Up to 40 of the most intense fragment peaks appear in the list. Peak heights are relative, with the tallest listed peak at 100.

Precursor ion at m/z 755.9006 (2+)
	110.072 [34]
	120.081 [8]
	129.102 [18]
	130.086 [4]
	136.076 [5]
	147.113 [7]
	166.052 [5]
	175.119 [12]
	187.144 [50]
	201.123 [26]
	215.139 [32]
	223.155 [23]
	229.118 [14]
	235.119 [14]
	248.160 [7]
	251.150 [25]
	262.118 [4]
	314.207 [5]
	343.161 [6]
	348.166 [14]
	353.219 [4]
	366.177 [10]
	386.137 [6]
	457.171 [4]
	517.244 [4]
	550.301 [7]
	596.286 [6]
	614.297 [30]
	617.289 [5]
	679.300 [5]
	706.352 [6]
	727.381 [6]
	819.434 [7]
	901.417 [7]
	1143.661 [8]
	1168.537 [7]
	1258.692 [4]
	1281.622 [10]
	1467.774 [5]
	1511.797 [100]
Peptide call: TIVENVQLPHTLM[Oxidation], probability 0.95
Modified residues: oxidation on M13
Formula: C66H111N17O21S
Mass error: +0.4 ppm
Explained intensity: 33%
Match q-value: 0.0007
Peptide ends: one end was not made by the enzyme
Residues whose order the peaks leave open: T1-I2, E4-Q7, H10-L12
Peak identities: 187.144 is a2 | 110.072 is imm. H | 215.139 is b2 | 614.297 is y5 | 550.301 is y5-CH4SO | 343.161 is internal-VEN | 727.381 is y6 | 596.286 is y5-H2O | 314.207 is b3 | 166.052 is y1 | 517.244 is y4

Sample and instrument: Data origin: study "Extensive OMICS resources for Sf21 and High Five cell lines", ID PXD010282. The study covers Spodoptera frugiperda and Trichoplusia ni. Conditions of this sample: strain: Sf21; material: cells; extract: tryptic peptides, high pH reversed-phase prefractionated; method: MaxQuant Andromeda peak list, HCD FTMS. The protein sample was treated with trypsin for digestion. Fragment peaks have been charge-reduced to 1+ wherever their charge could be determined.